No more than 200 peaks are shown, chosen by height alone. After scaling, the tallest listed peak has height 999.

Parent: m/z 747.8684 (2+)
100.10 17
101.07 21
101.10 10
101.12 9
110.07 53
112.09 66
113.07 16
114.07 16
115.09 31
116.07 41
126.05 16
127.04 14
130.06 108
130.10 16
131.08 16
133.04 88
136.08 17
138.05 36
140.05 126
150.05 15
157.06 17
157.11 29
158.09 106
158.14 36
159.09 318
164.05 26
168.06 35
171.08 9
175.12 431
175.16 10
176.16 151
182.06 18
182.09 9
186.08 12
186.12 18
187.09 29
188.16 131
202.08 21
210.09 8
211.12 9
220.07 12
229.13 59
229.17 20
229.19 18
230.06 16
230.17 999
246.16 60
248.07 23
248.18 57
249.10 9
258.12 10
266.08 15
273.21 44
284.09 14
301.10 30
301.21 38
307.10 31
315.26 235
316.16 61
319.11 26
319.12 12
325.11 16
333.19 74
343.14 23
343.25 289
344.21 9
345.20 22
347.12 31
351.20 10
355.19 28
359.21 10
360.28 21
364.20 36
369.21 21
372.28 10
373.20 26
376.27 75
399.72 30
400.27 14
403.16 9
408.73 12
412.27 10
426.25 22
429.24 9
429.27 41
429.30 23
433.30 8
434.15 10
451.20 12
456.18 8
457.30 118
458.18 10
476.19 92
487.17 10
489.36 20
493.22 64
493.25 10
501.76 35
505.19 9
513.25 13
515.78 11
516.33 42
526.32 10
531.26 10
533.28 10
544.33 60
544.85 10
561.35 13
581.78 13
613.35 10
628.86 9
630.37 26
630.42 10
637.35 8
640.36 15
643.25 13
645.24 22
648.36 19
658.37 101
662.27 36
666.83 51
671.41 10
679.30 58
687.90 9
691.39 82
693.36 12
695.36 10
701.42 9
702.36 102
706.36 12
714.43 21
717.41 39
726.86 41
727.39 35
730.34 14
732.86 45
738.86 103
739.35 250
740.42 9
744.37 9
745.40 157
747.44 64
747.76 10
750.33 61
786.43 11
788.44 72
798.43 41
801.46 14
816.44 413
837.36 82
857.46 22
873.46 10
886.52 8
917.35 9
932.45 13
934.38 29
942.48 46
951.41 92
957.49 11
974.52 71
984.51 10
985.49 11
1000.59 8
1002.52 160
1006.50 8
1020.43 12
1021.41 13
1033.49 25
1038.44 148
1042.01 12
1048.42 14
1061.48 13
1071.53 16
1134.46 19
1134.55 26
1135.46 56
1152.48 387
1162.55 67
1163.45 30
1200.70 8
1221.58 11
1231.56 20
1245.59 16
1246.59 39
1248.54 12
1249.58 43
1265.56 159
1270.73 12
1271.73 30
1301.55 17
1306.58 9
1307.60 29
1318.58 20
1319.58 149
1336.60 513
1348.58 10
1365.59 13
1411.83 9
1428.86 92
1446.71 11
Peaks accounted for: 112.09 [R-NH3 immonium], 133.04 [C(cam) immonium], 157.11 [y1-H2O], 158.09 [y1-NH3], 159.09 [W immonium], 175.12 [y1], 202.08 [NS internal], 220.07 [C[+57.0215]S-CO internal], 229.13 [y2-NH3], 230.06 [C[+57.0215]S-H2O internal], 230.17 [cleaved tag], 246.16 [y2], 248.07 [C[+57.0215]S internal], 258.12 [AW internal], 301.10 [C[+57.0215]SA-H2O internal], 315.26 [a1], 316.16 [y3-NH3], 319.11 [C[+57.0215]SA internal], 319.12 [WC[+57.0215]-CO internal], 333.19 [y3], 343.25 [b1], 347.12 [WC[+57.0215] internal], 403.16 [NSNS internal], 429.30 [a2], 434.15 [WC[+57.0215]S internal], 457.30 [b2], 476.19 [y4-NH3], 493.22 [y4], 505.19 [SAWC[+57.0215] internal], 516.33 [a3], 526.32 [b3-H2O], 544.33 [b3], 630.37 [a4], 640.36 [b4-H2O], 658.37 [b4], 662.27 [y5-NH3], 679.30 [y5], 717.41 [a5], 727.39 [b5-H2O], 738.86 [precursor-H2O 2+], 739.35 [precursor-NH3 2+], 745.40 [b5], 750.33 [y6], 788.44 [a6], 798.43 [b6-H2O], 816.44 [b6], 837.36 [y7], 934.38 [y8-NH3], 951.41 [y8], 974.52 [a7], 984.51 [b7-H2O], 985.49 [b7-NH3], 1002.52 [b7], 1020.43 [y9-H2O], 1021.41 [y9-NH3], 1038.44 [y9], 1134.55 [a8], 1135.46 [y10-NH3], 1152.48 [y10], 1162.55 [b8], 1221.58 [a9], 1231.56 [b9-H2O], 1249.58 [b9]
Candidate: [+229.1629]-LNSNSAWC[+57.0215]SAR
Posterior probability: 0.99
Modifications: a TMT 6/10/11-plex tag on the N-terminus and carbamidomethylation on C8 | Elemental formula: C59[13C]4H100N19[15N]O20S | Explained intensity: 60% | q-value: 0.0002 | Measured neutral mass: 1493.722 Da

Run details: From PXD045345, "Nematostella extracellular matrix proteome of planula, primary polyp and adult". The biological source of the sample is Nematostella vectensis. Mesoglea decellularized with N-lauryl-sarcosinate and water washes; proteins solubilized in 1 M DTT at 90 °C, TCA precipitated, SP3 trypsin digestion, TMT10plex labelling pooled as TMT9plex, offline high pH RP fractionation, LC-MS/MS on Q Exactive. Recorded for this sample: material: decellularized mesoglea (extracellular matrix). Proteolytic enzyme: trypsin. The peptides were measured on Q Exactive.